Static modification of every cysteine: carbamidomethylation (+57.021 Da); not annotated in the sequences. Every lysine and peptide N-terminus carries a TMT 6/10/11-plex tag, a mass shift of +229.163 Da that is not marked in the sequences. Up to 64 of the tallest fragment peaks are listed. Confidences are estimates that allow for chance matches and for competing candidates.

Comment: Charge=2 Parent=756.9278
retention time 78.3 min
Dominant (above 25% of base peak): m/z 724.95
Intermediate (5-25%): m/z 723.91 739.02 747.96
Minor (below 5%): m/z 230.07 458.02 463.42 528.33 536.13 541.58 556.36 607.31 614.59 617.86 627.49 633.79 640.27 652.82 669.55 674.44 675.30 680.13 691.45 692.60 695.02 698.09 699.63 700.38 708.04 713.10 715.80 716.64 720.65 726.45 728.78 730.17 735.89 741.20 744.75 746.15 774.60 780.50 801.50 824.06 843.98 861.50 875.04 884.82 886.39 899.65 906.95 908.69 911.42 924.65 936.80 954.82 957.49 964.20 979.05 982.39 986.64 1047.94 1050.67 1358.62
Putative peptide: LNVAFM[Oxidation]ESK
ID confidence: 90%
Could also be: n/a
Molecular formula: C62[13C]8H115N13[15N]2O19S; Theoretical neutral mass: 1511.8423 Da; Mass error: -0.9 ppm; Explained intensity: 4%; Bonds covered: 0 of 8; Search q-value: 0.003; Protein: Supervillin (SVIL, O95425); Organism: Homo sapiens; Residues the ladder does not order: L1-K9
Peaks accounted for: 747.96 [precursor-H2O++]

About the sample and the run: Sample origin: Homo sapiens. Experimental condition: fraction: 17. Digestion protease: trypsin. Note that the data were acquired on Orbitrap Fusion Lumos with CID fragmentation. Fragment masses are of low resolution, good to about 0.5 m/z.